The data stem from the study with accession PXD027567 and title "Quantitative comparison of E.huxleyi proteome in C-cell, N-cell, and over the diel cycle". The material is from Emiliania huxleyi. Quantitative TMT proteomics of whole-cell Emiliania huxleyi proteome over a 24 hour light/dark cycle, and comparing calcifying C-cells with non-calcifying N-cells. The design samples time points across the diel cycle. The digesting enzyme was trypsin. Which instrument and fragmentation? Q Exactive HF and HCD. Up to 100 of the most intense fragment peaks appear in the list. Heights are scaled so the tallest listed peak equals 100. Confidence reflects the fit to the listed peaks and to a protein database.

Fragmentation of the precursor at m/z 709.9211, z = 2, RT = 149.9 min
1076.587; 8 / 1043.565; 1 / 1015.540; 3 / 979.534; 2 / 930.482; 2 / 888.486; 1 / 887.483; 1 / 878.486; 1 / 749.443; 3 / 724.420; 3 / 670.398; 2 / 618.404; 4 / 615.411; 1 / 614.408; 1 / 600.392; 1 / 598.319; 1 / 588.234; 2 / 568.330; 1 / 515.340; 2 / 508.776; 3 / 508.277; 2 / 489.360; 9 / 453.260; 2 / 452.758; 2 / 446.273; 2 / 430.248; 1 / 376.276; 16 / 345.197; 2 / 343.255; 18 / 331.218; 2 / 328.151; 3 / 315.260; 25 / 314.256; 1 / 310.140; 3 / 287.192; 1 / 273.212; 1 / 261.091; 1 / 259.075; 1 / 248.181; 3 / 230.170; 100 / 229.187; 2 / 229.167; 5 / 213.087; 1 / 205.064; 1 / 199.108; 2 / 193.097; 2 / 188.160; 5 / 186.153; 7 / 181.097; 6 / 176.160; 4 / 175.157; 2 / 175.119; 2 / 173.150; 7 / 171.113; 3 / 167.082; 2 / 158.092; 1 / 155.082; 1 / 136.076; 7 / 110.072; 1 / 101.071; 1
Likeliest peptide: [TMT6plex]-LPTEMEIK[TMT6plex]
ID confidence: very high, 99%
PTMs: a TMT 6/10/11-plex tag on the N-terminus and a TMT 6/10/11-plex tag on K8
Bonds covered: 7 of 7
From protein: Geranylgeranyl diphosphate reductase, chloroplastic (EMIHUDRAFT_432259, R1C779)
Position in protein: 349-356
Precursor neutral mass: 1417.828 Da
Residues the ladder does not order: none
Peak annotations:
230.17: intact tag
310.14: internal PTE-H2O
315.26: a1
328.15: internal PTE
343.26: b1
376.28: y1
489.36: y2
588.23: internal PTEME
600.39: y3-H2O
618.40: y3
670.40: b4
749.44: y4
878.49: y5
930.48: b6
979.53: y6
1043.57: b7
1076.59: y7